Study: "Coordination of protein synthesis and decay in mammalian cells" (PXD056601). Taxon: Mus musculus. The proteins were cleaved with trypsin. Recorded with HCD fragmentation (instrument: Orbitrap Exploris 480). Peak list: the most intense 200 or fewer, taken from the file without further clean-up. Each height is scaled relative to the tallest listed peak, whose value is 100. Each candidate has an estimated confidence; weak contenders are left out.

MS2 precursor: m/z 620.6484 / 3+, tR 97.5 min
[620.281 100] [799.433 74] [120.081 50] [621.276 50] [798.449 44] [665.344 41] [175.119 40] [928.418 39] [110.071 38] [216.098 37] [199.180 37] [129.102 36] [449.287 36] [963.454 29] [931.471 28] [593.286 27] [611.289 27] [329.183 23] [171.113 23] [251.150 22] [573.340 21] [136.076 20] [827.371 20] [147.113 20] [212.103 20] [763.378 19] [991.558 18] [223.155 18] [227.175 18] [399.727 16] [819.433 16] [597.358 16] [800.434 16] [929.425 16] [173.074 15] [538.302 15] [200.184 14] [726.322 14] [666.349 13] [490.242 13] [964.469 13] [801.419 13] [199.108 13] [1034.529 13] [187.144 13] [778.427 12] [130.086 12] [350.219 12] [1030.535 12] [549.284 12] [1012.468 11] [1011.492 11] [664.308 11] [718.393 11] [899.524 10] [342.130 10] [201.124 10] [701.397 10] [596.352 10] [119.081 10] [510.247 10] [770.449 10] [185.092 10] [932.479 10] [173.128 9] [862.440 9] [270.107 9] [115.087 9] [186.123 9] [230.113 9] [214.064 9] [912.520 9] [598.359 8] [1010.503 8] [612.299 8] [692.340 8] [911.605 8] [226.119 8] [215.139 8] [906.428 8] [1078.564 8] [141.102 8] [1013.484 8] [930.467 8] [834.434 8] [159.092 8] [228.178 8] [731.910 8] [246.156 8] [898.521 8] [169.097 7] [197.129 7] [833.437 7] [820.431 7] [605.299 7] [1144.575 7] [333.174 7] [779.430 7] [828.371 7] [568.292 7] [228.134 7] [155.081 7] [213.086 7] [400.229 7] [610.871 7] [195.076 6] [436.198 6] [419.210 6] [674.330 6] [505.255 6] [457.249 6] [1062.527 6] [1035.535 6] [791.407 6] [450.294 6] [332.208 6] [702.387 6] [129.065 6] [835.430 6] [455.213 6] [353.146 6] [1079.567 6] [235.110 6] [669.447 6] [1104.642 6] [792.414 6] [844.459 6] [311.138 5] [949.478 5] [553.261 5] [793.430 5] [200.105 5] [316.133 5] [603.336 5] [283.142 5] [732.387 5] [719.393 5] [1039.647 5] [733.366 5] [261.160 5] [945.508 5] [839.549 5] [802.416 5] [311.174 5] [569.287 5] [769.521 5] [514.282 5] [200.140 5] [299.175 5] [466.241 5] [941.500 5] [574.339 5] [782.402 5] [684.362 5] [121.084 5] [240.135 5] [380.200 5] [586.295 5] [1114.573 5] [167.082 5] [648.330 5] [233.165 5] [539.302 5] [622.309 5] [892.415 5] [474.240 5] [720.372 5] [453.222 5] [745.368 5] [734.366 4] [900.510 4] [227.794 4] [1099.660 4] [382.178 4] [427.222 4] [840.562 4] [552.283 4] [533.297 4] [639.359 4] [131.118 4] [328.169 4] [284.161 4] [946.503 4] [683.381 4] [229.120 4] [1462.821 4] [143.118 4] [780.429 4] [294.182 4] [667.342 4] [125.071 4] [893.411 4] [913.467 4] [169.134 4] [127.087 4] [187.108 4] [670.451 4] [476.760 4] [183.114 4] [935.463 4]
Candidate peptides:
1. HLVVPGDTITTDTGFMR | 99%
PTMs: none | Elemental formula: C81H130N22O26S | Organism: Mus musculus | Order not fixed by the main ion series: H1-L2, P5-D7, F15-M16
Fragment matches: 175.119 y1, 453.222 y3, 510.247 y4, 611.289 y5, 726.322 y6, 827.371 y7, 928.418 y8, 251.150 b2, 350.219 b3, 449.287 b4, 718.393 b7, 819.433 b8, 436.198 y3-NH3, 593.286 y5-H2O, 332.208 b3-H2O, 801.419 b8-H2O, 223.155 a2, 930.467 prec++, 270.107 int(PGD), 110.071 imm H, 120.081 imm F, 121.084 imm F isotope, 450.294 b4 isotope, 612.299 y5 isotope, 719.393 b7 isotope, 802.416 b8-H2O isotope, 820.431 b8 isotope, 828.371 y7 isotope, 929.425 y8 isotope